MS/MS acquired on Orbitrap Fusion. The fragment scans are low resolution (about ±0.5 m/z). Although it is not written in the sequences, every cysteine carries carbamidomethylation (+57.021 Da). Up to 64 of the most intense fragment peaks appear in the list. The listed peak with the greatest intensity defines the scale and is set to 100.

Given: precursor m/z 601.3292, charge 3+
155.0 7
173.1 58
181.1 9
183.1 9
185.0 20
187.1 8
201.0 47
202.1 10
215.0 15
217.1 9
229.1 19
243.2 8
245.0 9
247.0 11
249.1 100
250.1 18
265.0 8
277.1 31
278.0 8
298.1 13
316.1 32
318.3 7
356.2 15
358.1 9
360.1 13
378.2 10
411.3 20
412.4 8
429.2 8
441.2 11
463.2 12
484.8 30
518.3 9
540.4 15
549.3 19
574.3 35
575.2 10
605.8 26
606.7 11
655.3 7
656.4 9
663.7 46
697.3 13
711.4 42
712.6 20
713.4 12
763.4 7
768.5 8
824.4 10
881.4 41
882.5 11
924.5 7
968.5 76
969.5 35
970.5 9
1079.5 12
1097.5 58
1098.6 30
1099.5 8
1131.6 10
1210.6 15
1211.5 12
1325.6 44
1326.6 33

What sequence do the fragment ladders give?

The precursor at m/z 601.3292 with charge 3+ has a neutral mass of 1800.966 Da.

Stepping through the y ions from the C-terminus, beginning from water plus a proton (19.018):
y? 185.0: +166.0 = residues not identified by this step
y? 298.1: +113.1 = L/I
y? 411.3: +113.2 = L/I
y? 574.3: +163.0 = Y
y? 711.4: +137.1 = H
y? 824.4: +113.0 = L/I
y? 881.4: +57.0 = G
y? 968.5: +87.1 = S
y? 1097.5: +129.0 = E
y? 1210.6: +113.1 = L/I
y? 1325.6: +115.0 = D
From the end of the y ladder to the whole peptide (MH+): 476.4 = residues not identified by this step

b ions, from the N-terminus, starting at a proton (1.007):
b2 277.1: +276.1 = a gap that fits E + F, or E + M(+15.99), or L/I + Y (order open)
b3 378.2: +101.1 = T

Across the two ladders, b 378.2 to the complement of y 1325.6: 99.2 = V

Reading, N- to C-terminus: [276.1]TVDLESGLHYLL[166.0] (unresolved stretches are given as masses). Leu and Ile weigh the same, so both are written L.

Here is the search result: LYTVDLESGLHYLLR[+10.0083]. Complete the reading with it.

Gap 276.1 -> LY (276.147)
Gap 166.0 -> R[+10.0083] (166.109)
Whole peptide: calculated 1800.965 Da, measured 1800.966.

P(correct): 99%
What each peak is:
185.0	y1
249.1	a2
277.1	b2
298.1	y2
356.2	y5++
360.1	b3-H2O
378.2	b3
411.3	y3
441.2	y7++
484.8	y8++
540.4	y9-H2O++
549.3	y9++
574.3	y4
575.2	y4 isotope
605.8	y10++ or b11-H2O++
655.3	y11-NH3++
663.7	y11++
711.4	y5
712.6	y5 isotope
763.4	y13++
824.4	y6
881.4	y7
882.5	y7 isotope
968.5	y8
969.5	y8 isotope
1079.5	y9-H2O
1097.5	y9
1098.6	y9 isotope
1210.6	y10
1211.5	y10 isotope
1325.6	y11
1326.6	y11 isotope